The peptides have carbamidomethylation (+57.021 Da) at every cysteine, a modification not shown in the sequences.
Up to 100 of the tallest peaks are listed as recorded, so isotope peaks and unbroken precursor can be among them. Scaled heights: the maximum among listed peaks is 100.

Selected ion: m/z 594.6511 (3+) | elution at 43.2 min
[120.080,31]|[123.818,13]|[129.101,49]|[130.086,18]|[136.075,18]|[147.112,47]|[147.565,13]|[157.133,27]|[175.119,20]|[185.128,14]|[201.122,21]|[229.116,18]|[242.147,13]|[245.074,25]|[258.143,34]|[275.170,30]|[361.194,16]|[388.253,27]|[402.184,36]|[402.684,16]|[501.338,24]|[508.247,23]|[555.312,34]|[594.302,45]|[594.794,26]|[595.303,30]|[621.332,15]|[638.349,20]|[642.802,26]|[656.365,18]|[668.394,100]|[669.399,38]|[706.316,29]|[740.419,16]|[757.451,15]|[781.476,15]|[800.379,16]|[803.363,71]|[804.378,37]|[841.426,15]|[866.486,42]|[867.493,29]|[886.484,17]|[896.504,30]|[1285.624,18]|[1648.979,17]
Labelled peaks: 175.119 y1+ +R | 361.194 y2+ +W | 706.316 y5+ +SEE | 803.363 y6+ +P | 402.184 y6++ | 656.365 b6+ | 866.486 b8+ +PL | 638.349 b6-H2O+ | 402.684 y6++ isotope | 867.493 b8+ isotope
Candidates:
1) KIETPSPLIPSEEWR	90%
Modifications: none | Elemental formula: C81H128N20O25 | Error: -2.5 ppm | Share of listed intensity explained: 24% | Cleavages seen: 6 of 14 | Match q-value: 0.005 | Protein match: Gem-associated protein 2 (smi-1, Q9N405) | Position in protein: 76-90 | Protein's organism: Caenorhabditis elegans | Residues whose order the peaks leave open: K1-S6, P7-L8, S11-E13

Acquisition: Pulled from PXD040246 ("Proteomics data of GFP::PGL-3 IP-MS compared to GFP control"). The origin of the sample is Caenorhabditis elegans. Sample conditions: material: embryos; treatment: heat stress (26 °C); extract: GFP-Trap immunoprecipitation. The digestion used trypsin. Which instrument and fragmentation? Orbitrap Exploris 480 and HCD.